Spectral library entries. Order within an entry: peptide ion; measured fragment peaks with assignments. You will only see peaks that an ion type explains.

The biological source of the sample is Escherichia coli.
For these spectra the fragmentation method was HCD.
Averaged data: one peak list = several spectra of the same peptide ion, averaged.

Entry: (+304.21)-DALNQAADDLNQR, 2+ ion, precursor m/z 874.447
- mz 101.07 abund 51 [immonium Q]
- mz 158.09 abund 57 [y1-NH3]
- mz 175.12 abund 318 [y1]
- mz 243.11 abund 90 [internal NQ]
- mz 286.15 abund 90 [y2-NH3]
- mz 302.10 abund 36 [internal ADD]
- mz 303.18 abund 75 [y2]
- mz 305.21 abund 53 [whole tag]
- mz 400.20 abund 96 [y3-NH3]
- mz 417.22 abund 68 [y3]
- mz 420.24 abund 999 [b1]
- mz 463.28 abund 97 [a2]
- mz 491.28 abund 379 [b2]
- mz 513.28 abund 31 [y4-NH3]
- mz 530.31 abund 591 [y4]
- mz 576.37 abund 82 [a3]
- mz 604.36 abund 190 [b3]
- mz 628.31 abund 32 [y5-NH3]
- mz 645.34 abund 419 [y5]
- mz 718.41 abund 151 [b4]
- mz 760.36 abund 70 [y6]
- mz 831.40 abund 100 [y7]
- mz 846.47 abund 125 [b5]
- mz 865.94 abund 104 [precursor-NH3²⁺]
- mz 902.44 abund 136 [y8]
- mz 917.50 abund 66 [b6]
- mz 988.54 abund 33 [b7]
- mz 1013.47 abund 54 [y9-NH3]
- mz 1030.50 abund 69 [y9]
- mz 1103.57 abund 59 [b8]
- mz 1127.51 abund 45 [y10-NH3]
- mz 1144.54 abund 178 [y10]
- mz 1218.60 abund 93 [b9]
- mz 1257.63 abund 98 [y11]
- mz 1328.67 abund 260 [y12]
How sure: almost certain, 99%

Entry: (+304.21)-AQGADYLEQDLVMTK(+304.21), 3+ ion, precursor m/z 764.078
- mz 101.07 abund 576 [immonium Q]
- mz 102.06 abund 296 [immonium E]
- mz 136.08 abund 999 [immonium Y]
- mz 244.09 abund 368 [internal GAD]
- mz 305.21 abund 696 [whole tag]
- mz 376.25 abund 470 [b1]
- mz 451.32 abund 853 [y1]
- mz 504.31 abund 284 [b2]
- mz 552.37 abund 493 [y2]
- mz 604.37 abund 243 [a4]
- mz 632.37 abund 562 [b4]
- mz 683.41 abund 586 [y3]
- mz 747.40 abund 698 [b5]
- mz 782.48 abund 218 [y4]
- mz 910.46 abund 715 [b6]
- mz 1023.54 abund 400 [b7]
- mz 1152.60 abund 263 [b8]
How sure: almost certain, 99%

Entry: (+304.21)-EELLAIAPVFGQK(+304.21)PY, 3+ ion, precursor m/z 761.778
- mz 101.07 abund 209 [immonium Q]
- mz 102.06 abund 105 [immonium E]
- mz 136.08 abund 260 [immonium Y]
- mz 279.14 abund 683 [y2]
- mz 305.21 abund 340 [whole tag]
- mz 434.26 abund 179 [b1]
- mz 563.30 abund 368 [b2]
- mz 618.39 abund 108 [internal GQK(+304.21)]
- mz 648.39 abund 80 [a3]
- mz 676.38 abund 676 [b3]
- mz 711.44 abund 69 [y3]
- mz 765.46 abund 132 [internal FGQK(+304.21)]
- mz 789.47 abund 579 [b4]
- mz 860.51 abund 999 [b5]
- mz 896.52 abund 135 [y5]
- mz 961.58 abund 137 [internal PVFGQK(+304.21)]
- mz 973.59 abund 267 [b6]
- mz 1043.59 abund 135 [y6]
- mz 1044.63 abund 309 [b7]
- mz 1239.72 abund 113 [y8]
How sure: almost certain, 99%

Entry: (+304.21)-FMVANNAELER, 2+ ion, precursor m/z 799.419
- mz 158.09 abund 139 [y1-NH3]
- mz 175.12 abund 999 [y1]
- mz 287.14 abund 89 [y2-NH3]
- mz 300.13 abund 73 [internal ANN]
- mz 304.16 abund 87 [y2]
- mz 305.21 abund 226 [whole tag]
- mz 400.22 abund 76 [y3-NH3]
- mz 417.25 abund 306 [y3]
- mz 424.28 abund 316 [a1]
- mz 452.28 abund 897 [b1]
- mz 555.33 abund 126 [a2]
- mz 583.32 abund 467 [b2]
- mz 617.33 abund 92 [y5]
- mz 682.39 abund 218 [b3]
- mz 731.38 abund 83 [y6]
- mz 753.43 abund 102 [b4]
- mz 790.90 abund 93 [precursor-NH3²⁺]
- mz 828.39 abund 70 [y7-NH3]
- mz 845.42 abund 159 [y7]
- mz 867.47 abund 91 [b5]
- mz 916.45 abund 497 [y8]
- mz 1015.52 abund 451 [y9]
- mz 1146.56 abund 804 [y10]
- mz 1181.59 abund 86 [b8]
- mz 1182.58 abund 65 [b8 M+1]
How sure: almost certain, 99%